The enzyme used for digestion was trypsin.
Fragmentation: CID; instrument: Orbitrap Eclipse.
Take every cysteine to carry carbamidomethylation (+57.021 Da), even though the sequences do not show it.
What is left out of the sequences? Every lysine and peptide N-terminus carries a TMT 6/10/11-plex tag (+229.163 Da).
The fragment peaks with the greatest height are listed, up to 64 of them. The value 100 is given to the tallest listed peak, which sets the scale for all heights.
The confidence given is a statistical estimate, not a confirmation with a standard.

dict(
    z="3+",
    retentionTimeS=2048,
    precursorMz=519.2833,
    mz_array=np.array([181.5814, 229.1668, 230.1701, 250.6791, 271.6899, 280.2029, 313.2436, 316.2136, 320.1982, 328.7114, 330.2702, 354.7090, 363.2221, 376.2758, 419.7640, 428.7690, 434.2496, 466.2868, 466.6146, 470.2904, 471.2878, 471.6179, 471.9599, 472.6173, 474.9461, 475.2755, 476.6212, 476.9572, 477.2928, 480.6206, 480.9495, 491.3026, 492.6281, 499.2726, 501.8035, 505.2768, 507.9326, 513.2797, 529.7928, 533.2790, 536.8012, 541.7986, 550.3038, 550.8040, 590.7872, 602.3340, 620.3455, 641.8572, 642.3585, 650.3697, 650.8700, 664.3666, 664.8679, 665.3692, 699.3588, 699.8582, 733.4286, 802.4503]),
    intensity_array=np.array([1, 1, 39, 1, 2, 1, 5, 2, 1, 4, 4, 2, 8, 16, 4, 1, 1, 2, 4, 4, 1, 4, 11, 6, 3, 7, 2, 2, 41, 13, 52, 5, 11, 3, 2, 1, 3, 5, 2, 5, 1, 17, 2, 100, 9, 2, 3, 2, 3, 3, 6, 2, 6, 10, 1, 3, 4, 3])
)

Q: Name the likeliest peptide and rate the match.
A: RRNS[+79.9663]LEDK (99%)

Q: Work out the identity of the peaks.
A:
* 230.1701 = tag ion
* 271.6899 = b2++
* 320.1982 = b3-NH3++
* 328.7114 = b3++
* 363.2221 = b4-H3PO4++
* 376.2758 = y1
* 419.7640 = b5-H3PO4++
* 491.3026 = y2
* 513.2797 = precursor-H2O+++
* 533.2790 = b6++
* 536.8012 = y7-H3PO4++
* 541.7986 = b7-H3PO4++
* 590.7872 = b7++
* 602.3340 = y3-H2O
* 620.3455 = y3
* 733.4286 = y4
* 802.4503 = y5-H3PO4

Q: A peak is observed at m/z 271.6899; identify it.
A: For m/z 271.6899, the assignment is b2++: the first 2 residues (RR), charge 2+.

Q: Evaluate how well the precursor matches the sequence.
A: Error -0.3 ppm vs. calculated m/z 519.2834.

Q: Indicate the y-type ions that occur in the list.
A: y1, y2, y3 and y4.

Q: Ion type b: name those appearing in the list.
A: b2, b3, b6 and b7.